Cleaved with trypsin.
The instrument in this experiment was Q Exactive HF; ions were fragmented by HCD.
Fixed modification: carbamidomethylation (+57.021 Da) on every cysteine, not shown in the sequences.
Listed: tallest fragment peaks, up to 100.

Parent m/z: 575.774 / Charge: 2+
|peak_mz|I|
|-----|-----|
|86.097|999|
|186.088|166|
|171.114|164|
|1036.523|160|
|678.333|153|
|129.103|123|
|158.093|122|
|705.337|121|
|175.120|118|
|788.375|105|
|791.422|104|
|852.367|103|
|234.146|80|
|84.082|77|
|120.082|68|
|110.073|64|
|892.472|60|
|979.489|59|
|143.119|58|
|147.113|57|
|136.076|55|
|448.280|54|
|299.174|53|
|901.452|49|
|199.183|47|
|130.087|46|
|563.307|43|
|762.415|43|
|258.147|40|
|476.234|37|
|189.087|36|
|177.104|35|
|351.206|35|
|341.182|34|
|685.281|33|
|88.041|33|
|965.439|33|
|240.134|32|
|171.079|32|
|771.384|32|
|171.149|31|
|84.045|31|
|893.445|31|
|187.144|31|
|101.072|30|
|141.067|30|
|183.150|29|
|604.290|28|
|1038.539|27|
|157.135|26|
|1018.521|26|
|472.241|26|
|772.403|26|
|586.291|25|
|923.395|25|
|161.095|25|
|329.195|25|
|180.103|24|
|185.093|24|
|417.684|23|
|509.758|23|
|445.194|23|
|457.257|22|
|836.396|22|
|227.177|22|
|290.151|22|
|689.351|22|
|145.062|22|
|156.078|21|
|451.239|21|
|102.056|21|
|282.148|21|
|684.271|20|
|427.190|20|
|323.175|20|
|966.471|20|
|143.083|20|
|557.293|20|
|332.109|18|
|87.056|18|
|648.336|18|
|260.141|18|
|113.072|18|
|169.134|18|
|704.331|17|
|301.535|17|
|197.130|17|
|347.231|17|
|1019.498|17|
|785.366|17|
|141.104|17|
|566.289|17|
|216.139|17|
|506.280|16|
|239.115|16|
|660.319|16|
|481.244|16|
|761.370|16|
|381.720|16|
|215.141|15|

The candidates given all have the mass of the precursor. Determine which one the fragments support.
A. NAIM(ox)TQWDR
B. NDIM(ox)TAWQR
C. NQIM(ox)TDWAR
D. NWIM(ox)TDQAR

It is A, NAIM(ox)TQWDR. Looking at matched b and y ions, we get 9 for A, 1 for B, 1 for C and 1 for D.

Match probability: 99%
Peak identities: y1 at 175.120 | y2 at 290.151 | y3 at 476.234 | y4 at 604.290 | y5 at 705.337 | y6 at 852.367 | y7 at 965.439 | b2 at 186.088 | b3 at 299.174 | y6-CH4SO at 788.375 | y6-H2O 2+ at 417.684 | b3-NH3 at 282.148 | a1 at 87.056 | a2 at 158.093 | immonium Q-NH3 at 84.045 | immonium L/I at 86.097 | immonium D at 88.041 | immonium Q at 101.072